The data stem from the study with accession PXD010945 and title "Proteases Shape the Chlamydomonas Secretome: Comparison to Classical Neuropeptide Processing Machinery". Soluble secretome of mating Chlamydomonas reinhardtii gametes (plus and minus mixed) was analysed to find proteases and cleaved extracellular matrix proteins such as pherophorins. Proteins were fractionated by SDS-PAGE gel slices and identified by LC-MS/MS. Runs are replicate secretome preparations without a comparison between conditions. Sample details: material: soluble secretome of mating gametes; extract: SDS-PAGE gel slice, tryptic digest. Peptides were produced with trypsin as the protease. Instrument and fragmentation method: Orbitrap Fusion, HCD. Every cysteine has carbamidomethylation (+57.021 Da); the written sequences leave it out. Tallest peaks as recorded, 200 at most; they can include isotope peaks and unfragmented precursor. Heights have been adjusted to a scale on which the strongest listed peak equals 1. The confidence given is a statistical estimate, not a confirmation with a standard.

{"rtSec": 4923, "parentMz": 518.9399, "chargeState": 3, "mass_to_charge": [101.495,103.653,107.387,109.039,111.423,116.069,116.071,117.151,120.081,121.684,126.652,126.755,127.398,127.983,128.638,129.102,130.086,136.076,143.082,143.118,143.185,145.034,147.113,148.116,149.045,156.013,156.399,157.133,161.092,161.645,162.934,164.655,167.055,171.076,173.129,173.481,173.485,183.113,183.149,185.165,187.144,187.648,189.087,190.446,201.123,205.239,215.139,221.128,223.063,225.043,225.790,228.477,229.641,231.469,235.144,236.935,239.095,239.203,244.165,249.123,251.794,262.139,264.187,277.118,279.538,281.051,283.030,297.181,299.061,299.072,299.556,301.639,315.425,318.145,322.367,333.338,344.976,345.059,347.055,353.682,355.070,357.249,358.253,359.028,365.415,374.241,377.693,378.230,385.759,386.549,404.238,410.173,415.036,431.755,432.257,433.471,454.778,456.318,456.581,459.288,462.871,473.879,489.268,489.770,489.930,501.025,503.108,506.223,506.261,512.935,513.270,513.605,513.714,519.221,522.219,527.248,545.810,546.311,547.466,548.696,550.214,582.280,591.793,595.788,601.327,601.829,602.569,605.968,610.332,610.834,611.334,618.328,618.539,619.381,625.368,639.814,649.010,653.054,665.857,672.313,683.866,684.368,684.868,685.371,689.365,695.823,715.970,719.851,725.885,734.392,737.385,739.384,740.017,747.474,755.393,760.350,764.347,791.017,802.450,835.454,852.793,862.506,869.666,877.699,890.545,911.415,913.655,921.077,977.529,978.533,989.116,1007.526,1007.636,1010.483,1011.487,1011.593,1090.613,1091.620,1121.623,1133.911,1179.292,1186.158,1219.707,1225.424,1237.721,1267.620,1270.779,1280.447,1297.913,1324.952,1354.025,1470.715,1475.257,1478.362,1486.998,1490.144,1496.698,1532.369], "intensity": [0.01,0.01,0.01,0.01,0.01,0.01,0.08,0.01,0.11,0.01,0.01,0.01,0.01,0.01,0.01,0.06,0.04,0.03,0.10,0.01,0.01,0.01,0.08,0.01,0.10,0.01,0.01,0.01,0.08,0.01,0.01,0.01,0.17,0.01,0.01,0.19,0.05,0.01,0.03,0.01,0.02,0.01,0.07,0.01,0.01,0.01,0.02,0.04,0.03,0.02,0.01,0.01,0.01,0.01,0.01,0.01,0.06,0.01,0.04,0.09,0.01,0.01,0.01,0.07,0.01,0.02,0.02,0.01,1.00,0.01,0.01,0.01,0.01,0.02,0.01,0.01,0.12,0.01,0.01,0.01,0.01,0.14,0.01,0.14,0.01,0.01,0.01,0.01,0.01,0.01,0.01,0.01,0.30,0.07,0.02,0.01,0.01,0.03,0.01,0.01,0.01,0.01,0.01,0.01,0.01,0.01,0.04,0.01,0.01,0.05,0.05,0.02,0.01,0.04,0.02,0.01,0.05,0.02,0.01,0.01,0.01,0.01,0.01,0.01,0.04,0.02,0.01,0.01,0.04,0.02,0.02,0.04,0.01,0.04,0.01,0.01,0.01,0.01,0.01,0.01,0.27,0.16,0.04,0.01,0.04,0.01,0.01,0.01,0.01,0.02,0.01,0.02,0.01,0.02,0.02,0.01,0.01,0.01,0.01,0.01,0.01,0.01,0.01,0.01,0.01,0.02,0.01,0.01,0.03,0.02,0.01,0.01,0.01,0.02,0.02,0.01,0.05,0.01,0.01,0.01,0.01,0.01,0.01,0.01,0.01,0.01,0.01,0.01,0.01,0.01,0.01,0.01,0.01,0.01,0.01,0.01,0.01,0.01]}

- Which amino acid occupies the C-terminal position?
  K, that is, lysine.

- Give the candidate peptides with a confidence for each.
  STFEIDDKYVPIK, probability 0.99

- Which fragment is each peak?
  120.081 immonium F, 129.102 y1-H2O+, 130.086 y1-NH3+, 136.076 immonium Y, 147.113 y1+, 148.116 y1+ iso1, 161.092 a2+, 171.076 b2-H2O+, 189.087 b2+, 318.145 b3-H2O+, 357.249 y3+, 358.253 y3+ iso1, 374.241 y6++, 431.755 y7++, 432.257 y7++ iso1, 456.318 y4+, 489.268 y8++, 489.770 y8++ iso1, 489.930 y12+++, 506.261 int DKYV, 512.935 precursor-H2O+++, 513.270 precursor-H2O+++ iso1, 513.605 precursor-H2O+++ iso2, 522.219 int DDKY, 545.810 y9++, 546.311 y9++ iso1, 601.327 y10-H2O++, 601.829 y10-H2O++ iso1, 610.332 y10++, 610.834 y10++ iso1, 611.334 y10++ iso2, 619.381 y5+, 683.866 y11++, 684.368 y11++ iso1, 684.868 y11++ iso2, 685.371 y11++ iso3, 734.392 y12++, 747.474 y6+, 862.506 y7+, 977.529 y8+, 978.533 y8+ iso1, 1090.613 y9+, 1091.620 y9+ iso1